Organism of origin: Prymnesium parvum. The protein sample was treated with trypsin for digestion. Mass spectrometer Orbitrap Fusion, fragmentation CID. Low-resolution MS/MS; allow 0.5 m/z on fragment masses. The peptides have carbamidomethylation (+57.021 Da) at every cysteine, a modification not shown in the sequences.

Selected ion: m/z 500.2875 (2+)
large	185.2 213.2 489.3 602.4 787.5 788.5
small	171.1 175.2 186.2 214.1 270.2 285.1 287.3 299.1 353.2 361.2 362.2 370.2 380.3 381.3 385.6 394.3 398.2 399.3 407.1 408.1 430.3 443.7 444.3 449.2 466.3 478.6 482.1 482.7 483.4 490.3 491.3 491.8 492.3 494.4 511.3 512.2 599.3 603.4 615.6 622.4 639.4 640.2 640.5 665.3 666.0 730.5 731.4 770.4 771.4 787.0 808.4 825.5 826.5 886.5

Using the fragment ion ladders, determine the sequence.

Precursor neutral mass is 998.560 Da (m/z 500.2875, charge state 2+).

Beginning at water plus a proton (19.018), read the y ions from the C-terminus:
y1 175.2: +156.2 = R
y2 361.2: +186.0 = W
y3 489.3: +128.1 = K/Q
y4 602.4: +113.1 = L/I
y5 730.5: +128.1 = K/Q
y6 787.5: +57.0 = G
Delta (MH+ - last y): 212.1 = a gap consistent with D + P, or L/I + V

b-ion series, N-terminus onward, starting at 1.007 (a proton):
b2 213.2: +212.2 = a gap consistent with D + P, or L/I + V
b3 270.2: +57.0 = G
b4 398.2: +128.0 = K/Q
b5 511.3: +113.1 = L/I
b6 639.4: +128.1 = K/Q
b7 825.5: +186.1 = W
From the final b ion to the whole peptide (MH+ minus water): 156.1 = R

That gives [212.2 Da]G(K/Q)L(K/Q)WR; these steps do not settle the rest. Mass does not tell L from I, so L stands for either.

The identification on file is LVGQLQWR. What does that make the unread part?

212.2: LV, 212.152 by calculation
Total: 998.566 Da calculated, 998.560 Da from the precursor.

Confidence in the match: very high, 99%
Fragment annotation:
m/z 175.2: y1
m/z 361.2: y2
m/z 489.3: y3
m/z 602.4: y4
m/z 730.5: y5
m/z 787.5: y6
m/z 394.3: y6++
m/z 443.7: y7++
m/z 213.2: b2
m/z 270.2: b3
m/z 398.2: b4
m/z 511.3: b5
m/z 639.4: b6
m/z 825.5: b7
m/z 770.4: y6-NH3
m/z 494.4: b5-NH3
m/z 622.4: b6-NH3
m/z 185.2: a2
m/z 483.4: a5
m/z 491.3: p-H2O++
m/z 362.2: y2 isotope
m/z 399.3: b4 isotope
m/z 490.3: y3 isotope
m/z 512.2: b5 isotope
m/z 603.4: y4 isotope
m/z 640.2: b6 isotope
m/z 731.4: y5 isotope
m/z 788.5: y6 isotope
m/z 826.5: b7 isotope